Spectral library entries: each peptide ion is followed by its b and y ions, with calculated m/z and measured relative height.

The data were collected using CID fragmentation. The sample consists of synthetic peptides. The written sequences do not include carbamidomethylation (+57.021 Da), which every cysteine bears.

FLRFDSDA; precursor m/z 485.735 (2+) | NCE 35
205.082 <0.070>(y2) 261.160 <0.090>(b2) 292.114 <0.040>(y3) 340.182 <0.020>(b5^2+) 355.659 <0.020>(y6^2+) 383.698 <0.020>(b6^2+) 407.141 <0.030>(y4) 412.201 <0.010>(y7^2+) 417.261 <0.110>(b3) 441.211 <1.000>(b7^2+)
554.209 <0.060>(y5) 564.329 <0.050>(b4) 679.356 <0.130>(b5) 710.310 <0.220>(y6) 766.388 <0.150>(b6) 823.394 <0.020>(y7) 881.415 <0.140>(b7)

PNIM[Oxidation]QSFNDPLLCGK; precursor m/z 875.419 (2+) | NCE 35
325.187 <0.050>(b3) 364.165 <0.170>(y3) 472.222 <0.070>(b4) 477.249 <0.090>(y4) 590.333 <0.030>(y5) 600.281 <0.080>(b5) 687.313 <1.000>(b6) 713.329 <0.020>(y12^2+) 769.871 <0.070>(y13^2+) 802.413 <0.150>(y7)
826.892 <0.020>(y14^2+) 834.381 <0.090>(b7) 916.456 <0.160>(y8) 948.424 <0.060>(b8) 1063.451 <0.780>(b9) 1150.556 <0.260>(y10) 1273.588 <0.060>(b11) 1278.615 <0.120>(y11) 1386.672 <0.120>(b12) 1425.650 <0.110>(y12)
1538.734 <0.050>(y13) 1546.703 <0.050>(b13) 1603.724 <0.030>(b14)

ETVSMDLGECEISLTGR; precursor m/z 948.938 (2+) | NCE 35
330.166 <0.010>(b3) 333.188 <0.190>(y3) 417.198 <0.020>(b4) 446.272 <0.140>(y4) 533.304 <0.760>(y5) 548.238 <0.020>(b5) 617.808 <0.020>(y11^2+) 646.388 <0.210>(y6) 663.265 <0.080>(b6) 675.322 <0.020>(y12^2+)
740.842 <0.120>(y13^2+) 775.431 <0.170>(y7) 776.349 <0.140>(b7) 784.358 <0.160>(y14^2+) 833.371 <0.190>(b8) 884.416 <0.020>(y16^2+) 935.461 <0.430>(y8) 962.414 <0.050>(b9) 1064.504 <0.210>(y9) 1121.526 <1.000>(y10)
1122.444 <0.540>(b10) 1234.610 <0.330>(y11) 1251.487 <0.060>(b11) 1349.637 <0.380>(y12) 1364.571 <0.210>(b12) 1451.603 <0.050>(b13) 1480.677 <0.070>(y13) 1564.687 <0.080>(b14) 1567.709 <0.140>(y14) 1665.735 <0.070>(b15)
1666.777 <0.050>(y15) 1722.756 <0.020>(b16)

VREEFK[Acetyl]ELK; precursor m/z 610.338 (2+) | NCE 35
256.177 <0.030>(b2) 260.197 <0.200>(y2) 385.219 <0.030>(b3) 389.239 <0.030>(y3) 416.222 <0.060>(b6^2+) 480.743 <0.070>(b7^2+) 514.262 <0.150>(b4) 537.285 <0.020>(b8^2+) 559.345 <0.060>(y4) 560.803 <0.030>(y8^2+)
661.330 <0.090>(b5) 706.413 <0.110>(y5) 831.436 <0.220>(b6) 835.456 <0.040>(y6) 960.479 <1.000>(b7) 964.499 <0.110>(y7) 1073.563 <0.450>(b8)

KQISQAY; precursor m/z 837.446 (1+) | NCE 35
370.245 <0.210>(b3) 381.177 <0.040>(y3) 457.277 <0.180>(b4) 468.209 <0.020>(y4) 581.293 <0.120>(y5) 585.336 <0.290>(b5) 656.373 <1.000>(b6) 709.352 <0.110>(y6)